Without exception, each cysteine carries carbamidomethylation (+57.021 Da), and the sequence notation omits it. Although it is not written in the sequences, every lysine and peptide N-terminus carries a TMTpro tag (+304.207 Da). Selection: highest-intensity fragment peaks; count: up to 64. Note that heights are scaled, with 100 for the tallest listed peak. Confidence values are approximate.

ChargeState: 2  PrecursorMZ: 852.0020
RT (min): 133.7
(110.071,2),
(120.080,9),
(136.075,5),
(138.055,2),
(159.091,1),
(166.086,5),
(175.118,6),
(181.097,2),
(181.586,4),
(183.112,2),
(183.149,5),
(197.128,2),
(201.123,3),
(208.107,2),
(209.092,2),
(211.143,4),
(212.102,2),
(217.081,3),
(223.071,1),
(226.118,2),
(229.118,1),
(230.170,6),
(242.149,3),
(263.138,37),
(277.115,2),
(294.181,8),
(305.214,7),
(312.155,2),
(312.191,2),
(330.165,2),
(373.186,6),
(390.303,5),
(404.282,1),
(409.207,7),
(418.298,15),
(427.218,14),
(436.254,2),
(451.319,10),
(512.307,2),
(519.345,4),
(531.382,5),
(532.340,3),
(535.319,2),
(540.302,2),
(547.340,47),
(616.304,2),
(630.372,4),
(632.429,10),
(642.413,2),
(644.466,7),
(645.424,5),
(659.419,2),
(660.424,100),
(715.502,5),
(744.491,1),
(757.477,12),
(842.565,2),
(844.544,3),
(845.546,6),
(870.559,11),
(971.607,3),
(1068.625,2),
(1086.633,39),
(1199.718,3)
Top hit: LELPLTDILQPF
Probability: 0.99
Also possible: none
Formula: C75[13C]7H132N14[15N]2O22
Calculated mass: 1701.9878 Da
Precursor mass error: +1.0 ppm
Share of listed intensity explained: 78%
Cleavages seen: 10 of 11
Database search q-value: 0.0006
Protein: Lipid droplet-associated hydrolase (Ldah, Q8BVA5)
Location: 222-233
Organism: Mus musculus
Explained peaks:
mz,ion
660.424,b3
547.340,b2
1086.633,b7
263.138,y2
418.298,b1
427.218,internal PLTD
757.477,b4
870.559,b5
632.429,a3
120.080,imm F
294.181,internal PLT-H2O
305.214,tag ion
373.186,y3-H2O
390.303,a1
166.086,y1
183.149,internal LP-CO
211.143,internal LP
519.345,a2
1199.718,b8
217.081,internal TD
201.123,internal DI-CO
971.607,b6
242.149,internal LQ
540.302,internal PLTDI
330.165,internal LTD
642.413,b3-H2O
842.565,a5
312.155,internal LTD-H2O
1068.625,b7-H2O
312.191,internal PLT
226.118,internal QP
229.118,internal DI

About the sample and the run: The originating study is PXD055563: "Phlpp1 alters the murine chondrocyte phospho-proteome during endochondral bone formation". The biological material was derived from Mus musculus. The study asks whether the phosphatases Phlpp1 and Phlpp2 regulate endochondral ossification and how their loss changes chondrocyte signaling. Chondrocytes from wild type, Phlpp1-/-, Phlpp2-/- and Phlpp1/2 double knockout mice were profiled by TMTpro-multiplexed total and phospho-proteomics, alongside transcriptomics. Sample conditions: material: chondrocytes; extract: total protein (unenriched); fraction: 12. Protein cleavage by trypsin. Instrument: Orbitrap Fusion Lumos.